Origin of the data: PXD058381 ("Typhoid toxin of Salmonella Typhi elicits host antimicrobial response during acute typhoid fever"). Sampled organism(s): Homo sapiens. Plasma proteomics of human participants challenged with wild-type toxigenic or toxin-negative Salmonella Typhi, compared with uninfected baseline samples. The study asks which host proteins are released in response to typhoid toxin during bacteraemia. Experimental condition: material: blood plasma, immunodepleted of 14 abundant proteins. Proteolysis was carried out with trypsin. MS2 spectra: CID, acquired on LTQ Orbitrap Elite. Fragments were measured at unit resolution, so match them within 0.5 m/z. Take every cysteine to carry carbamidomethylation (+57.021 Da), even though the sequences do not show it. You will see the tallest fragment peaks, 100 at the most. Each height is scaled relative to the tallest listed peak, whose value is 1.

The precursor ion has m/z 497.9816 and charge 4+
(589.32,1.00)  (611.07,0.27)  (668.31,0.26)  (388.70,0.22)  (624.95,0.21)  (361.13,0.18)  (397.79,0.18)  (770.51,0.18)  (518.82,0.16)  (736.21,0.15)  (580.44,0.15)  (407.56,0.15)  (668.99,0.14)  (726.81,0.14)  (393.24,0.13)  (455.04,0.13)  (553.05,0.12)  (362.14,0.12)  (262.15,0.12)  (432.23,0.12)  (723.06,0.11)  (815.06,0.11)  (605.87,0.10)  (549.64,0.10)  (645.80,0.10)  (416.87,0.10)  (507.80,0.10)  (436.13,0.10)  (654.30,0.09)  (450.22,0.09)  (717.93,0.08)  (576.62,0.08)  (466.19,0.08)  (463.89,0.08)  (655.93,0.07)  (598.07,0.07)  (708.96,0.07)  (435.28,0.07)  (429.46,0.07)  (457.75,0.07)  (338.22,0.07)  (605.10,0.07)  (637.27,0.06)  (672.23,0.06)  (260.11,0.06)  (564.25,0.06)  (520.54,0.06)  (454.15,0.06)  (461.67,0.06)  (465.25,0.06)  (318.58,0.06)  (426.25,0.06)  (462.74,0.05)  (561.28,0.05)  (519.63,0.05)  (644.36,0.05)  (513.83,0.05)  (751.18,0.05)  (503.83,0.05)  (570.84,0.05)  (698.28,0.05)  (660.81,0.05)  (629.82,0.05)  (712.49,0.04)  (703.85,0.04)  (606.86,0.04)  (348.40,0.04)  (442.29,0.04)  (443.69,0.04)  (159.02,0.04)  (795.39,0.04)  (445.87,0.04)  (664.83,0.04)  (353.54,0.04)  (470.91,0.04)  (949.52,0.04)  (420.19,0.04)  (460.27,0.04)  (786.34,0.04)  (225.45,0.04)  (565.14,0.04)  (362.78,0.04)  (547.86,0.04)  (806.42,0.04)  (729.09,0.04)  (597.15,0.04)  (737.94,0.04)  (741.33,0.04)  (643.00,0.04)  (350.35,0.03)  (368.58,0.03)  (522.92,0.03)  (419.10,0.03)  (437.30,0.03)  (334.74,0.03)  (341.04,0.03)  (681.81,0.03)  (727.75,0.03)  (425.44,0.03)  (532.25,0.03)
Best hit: GTEHASASAN(deam)GHVSYSAVSR [50%] or anything else [50%]
Observed mass: 1987.897 Da
Assignments: y2 = 262.15, y3 = 361.13, y4 = 432.23, y11++ = 589.32, y11+++ = 393.24, y12++ = 624.95, y13++ = 668.31, b2 = 159.02, b8 = 741.33, b15++ = 736.21, b17++ = 815.06, b19+++ = 605.87, y11-H2O++ = 580.44, b15-H2O++ = 726.81, b16-H2O++ = 770.51, b13++ or y18+++ = 611.07, b7 or b14++ = 654.30